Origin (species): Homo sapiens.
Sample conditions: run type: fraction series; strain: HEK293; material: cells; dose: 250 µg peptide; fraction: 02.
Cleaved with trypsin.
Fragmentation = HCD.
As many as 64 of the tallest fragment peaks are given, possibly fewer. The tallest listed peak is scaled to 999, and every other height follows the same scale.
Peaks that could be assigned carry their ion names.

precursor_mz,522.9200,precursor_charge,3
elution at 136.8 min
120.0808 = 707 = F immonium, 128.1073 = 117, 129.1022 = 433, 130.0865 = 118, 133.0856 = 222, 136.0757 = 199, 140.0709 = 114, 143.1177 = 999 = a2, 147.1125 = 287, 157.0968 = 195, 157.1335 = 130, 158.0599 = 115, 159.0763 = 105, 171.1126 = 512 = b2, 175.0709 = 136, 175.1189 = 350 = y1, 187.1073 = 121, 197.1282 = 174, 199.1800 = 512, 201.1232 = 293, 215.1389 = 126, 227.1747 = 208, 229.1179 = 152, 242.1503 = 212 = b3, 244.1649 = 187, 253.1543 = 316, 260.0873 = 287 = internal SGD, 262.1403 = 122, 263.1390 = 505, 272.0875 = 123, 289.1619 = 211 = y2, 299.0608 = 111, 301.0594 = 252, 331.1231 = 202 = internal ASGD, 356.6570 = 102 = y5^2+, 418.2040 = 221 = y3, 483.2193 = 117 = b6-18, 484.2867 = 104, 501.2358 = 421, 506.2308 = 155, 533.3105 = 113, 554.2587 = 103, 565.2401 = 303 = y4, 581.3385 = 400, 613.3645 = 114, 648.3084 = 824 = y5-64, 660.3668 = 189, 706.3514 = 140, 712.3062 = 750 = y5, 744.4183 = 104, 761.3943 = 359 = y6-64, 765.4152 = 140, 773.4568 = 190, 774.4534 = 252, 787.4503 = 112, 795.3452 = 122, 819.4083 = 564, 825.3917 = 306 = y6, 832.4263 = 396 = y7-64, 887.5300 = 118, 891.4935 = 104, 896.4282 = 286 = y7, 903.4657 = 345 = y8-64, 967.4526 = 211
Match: GLASGDVAAIFM(ox)ENR - almost certain
Modifications: oxidation on M12
Chemical formula: C66H107N19O23S
Explained intensity: 45%
Backbone bonds with an ion: 9 of 14
Protein match: Long-chain fatty acid transport protein 4 (SLC27A4, Q6P1M0)